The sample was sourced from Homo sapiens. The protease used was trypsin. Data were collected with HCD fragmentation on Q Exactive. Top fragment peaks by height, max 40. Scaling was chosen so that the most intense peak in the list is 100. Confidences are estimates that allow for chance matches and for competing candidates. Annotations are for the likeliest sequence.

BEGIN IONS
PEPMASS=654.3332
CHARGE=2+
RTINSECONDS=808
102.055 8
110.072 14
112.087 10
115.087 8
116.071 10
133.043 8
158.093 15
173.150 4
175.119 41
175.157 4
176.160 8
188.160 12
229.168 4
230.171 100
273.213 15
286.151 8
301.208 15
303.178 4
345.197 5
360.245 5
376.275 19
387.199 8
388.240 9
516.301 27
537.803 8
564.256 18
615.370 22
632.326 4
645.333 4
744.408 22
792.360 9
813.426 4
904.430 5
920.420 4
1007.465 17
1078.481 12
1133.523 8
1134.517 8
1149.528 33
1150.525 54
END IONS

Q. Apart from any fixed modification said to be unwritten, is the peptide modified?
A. Yes. To report: a TMT 6/10/11-plex tag on the N-terminus and carbamidomethylation on C6.

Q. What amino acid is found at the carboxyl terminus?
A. Arginine (R).

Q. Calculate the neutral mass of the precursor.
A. Result 1306.652 Da; calc: (m/z − 1.00728) × 2.

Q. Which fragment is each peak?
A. y1 +R 175.119, y3 +GA 303.178, y5 +C[+57.0215]T 564.256, y7 +VE 792.360, y8 +Q 920.420, y9 +S 1007.465, b1 +[+229.1629]-A 301.208, b2 +S 388.240, b3 +Q 516.301, b4 +V 615.370, b5 +E 744.408, b6 +C[+57.0215] 904.430, b9 +TGA 1133.523, y1-NH3 158.093, y3-NH3 286.151, y4-NH3 387.199, a1 273.213, a2 360.245, p-H2O(2+) 645.333, immonium E 102.055, immonium R-NH3 112.087, immonium C(cam) 133.043, whole tag 230.171, b9+i 1134.517

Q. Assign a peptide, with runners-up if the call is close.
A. [+229.1629]-ASQVEC[+57.0215]TGAR
Estimated probability: 0.99

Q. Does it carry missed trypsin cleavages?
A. It has none.